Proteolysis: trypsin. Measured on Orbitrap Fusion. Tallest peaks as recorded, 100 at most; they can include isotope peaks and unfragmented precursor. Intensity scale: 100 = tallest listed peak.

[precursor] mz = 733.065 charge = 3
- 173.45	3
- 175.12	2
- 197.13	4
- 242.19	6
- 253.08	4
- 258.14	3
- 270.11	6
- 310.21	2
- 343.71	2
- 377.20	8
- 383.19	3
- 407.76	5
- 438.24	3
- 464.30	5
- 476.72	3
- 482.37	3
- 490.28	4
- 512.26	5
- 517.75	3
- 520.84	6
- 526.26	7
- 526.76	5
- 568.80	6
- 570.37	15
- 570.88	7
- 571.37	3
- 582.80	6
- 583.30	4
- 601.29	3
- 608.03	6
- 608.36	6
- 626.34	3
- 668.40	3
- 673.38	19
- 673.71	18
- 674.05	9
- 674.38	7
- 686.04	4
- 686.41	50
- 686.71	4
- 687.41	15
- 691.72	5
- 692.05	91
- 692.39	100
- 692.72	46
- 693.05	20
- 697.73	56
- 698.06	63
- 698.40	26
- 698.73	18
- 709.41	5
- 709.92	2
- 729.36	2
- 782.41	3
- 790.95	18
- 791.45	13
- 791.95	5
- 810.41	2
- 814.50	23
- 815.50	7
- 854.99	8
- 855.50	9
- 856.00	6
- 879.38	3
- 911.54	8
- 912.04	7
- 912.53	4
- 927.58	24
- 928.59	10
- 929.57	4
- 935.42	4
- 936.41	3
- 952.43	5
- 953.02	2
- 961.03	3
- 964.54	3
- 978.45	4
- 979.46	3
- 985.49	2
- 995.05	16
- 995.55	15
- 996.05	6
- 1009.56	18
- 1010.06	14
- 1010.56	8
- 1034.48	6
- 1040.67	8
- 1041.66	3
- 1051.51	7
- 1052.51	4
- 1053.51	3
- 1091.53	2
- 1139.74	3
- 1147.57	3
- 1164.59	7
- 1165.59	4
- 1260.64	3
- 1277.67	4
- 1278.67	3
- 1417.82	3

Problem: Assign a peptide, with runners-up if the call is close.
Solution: [+42.0106]-M[+15.9949]ADIKYYDVILKPVITEK
Estimated probability: 99%

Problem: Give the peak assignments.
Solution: 377.20: y3 +TEK; 490.28: y4 +I; 686.41: y6 +PV; 343.71: y6++; 814.50: y7 +K; 407.76: y7++; 927.58: y8 +L; 464.30: y8++; 1040.67: y9 +I; 520.84: y9++; 1139.74: y10 +V; 570.37: y10++; 1417.82: y12 +YD; 709.41: y12++; 790.95: y13++ +Y; 854.99: y14++ +K; 911.54: y15++ +I; 608.03: y15+++; 258.14: y2-H2O; 668.40: y6-H2O; 310.21: int(PVI); 570.88: y10++ iso1; 571.37: y10++ iso2; 608.36: y15+++ iso1; 687.41: y6 iso1; 709.92: y12++ iso1; 791.45: y13++ iso1; 791.95: y13++ iso2; 815.50: y7 iso1; 855.50: y14++ iso1; 856.00: y14++ iso2; 912.04: y15++ iso1; 928.59: y8 iso1